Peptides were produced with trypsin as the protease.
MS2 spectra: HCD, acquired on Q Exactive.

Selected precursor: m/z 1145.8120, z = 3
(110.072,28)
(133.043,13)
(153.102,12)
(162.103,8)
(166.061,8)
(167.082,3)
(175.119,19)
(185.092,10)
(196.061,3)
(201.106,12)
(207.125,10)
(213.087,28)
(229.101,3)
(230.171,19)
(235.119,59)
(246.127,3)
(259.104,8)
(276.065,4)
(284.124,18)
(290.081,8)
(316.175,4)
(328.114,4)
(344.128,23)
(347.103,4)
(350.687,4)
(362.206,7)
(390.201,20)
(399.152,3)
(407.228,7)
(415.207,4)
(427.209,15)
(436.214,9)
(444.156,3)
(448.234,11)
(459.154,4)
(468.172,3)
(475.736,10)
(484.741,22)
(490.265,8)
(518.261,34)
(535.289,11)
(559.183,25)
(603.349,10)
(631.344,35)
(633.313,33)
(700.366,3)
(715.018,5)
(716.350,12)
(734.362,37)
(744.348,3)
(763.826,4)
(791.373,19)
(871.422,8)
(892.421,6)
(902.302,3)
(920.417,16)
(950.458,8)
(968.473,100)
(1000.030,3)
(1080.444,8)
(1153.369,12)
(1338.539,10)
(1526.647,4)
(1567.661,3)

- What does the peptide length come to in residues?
  Residues: 27.

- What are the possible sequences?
  [TMT6plex]-C[Carbamidomethyl]QLC[Carbamidomethyl]EC[Carbamidomethyl]SGNIDPMDPDAC[Carbamidomethyl]DPHTGQC[Carbamidomethyl]LR - 99%

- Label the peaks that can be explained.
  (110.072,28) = immonium H
(133.043,13) = immonium C(cam)
(153.102,12) = ?
(162.103,8) = ?
(166.061,8) = ?
(167.082,3) = ?
(175.119,19) = y1+
(185.092,10) = internal-DP-CO
(196.061,3) = ?
(201.106,12) = internal-PM-CO
(207.125,10) = internal-PH-CO
(213.087,28) = internal-DP
(229.101,3) = internal-PM
(230.171,19) = cleaved tag
(235.119,59) = internal-PH
(246.127,3) = ?
(259.104,8) = internal-SGN
(276.065,4) = internal-C[Carbamidomethyl]D
(284.124,18) = internal-PDA
(290.081,8) = internal-C[Carbamidomethyl]E
(316.175,4) = ?
(328.114,4) = internal-DPD
(344.128,23) = internal-DPM
(347.103,4) = internal-DAC[Carbamidomethyl]
(350.687,4) = ?
(362.206,7) = a1+
(390.201,20) = b1+
(399.152,3) = internal-DPDA
(407.228,7) = ?
(415.207,4) = ?
(427.209,15) = y7-H2O++
(436.214,9) = y7++
(444.156,3) = internal-PDAC[Carbamidomethyl]
(448.234,11) = y3+
(459.154,4) = internal-DPMD
(468.172,3) = ?
(475.736,10) = y8-H2O++
(484.741,22) = y8++
(490.265,8) = a2+
(518.261,34) = b2+
(535.289,11) = ?
(559.183,25) = internal-PDAC[Carbamidomethyl]D
(603.349,10) = a3+
(631.344,35) = b3+
(633.313,33) = y5+
(700.366,3) = ?
(715.018,5) = ?
(716.350,12) = y6-H2O+
(734.362,37) = y6+
(744.348,3) = ?
(763.826,4) = y13++
(791.373,19) = b4+
(871.422,8) = y7+
(892.421,6) = a5+
(902.302,3) = ?
(920.417,16) = b5+
(950.458,8) = y8-H2O+
(968.473,100) = y8+
(1000.030,3) = ?
(1080.444,8) = b6+
(1153.369,12) = ?
(1338.539,10) = b9+
(1526.647,4) = y13+
(1567.661,3) = ?

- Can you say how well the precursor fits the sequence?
  The m/z calculates to 1145.8099, so the error is +1.8 ppm.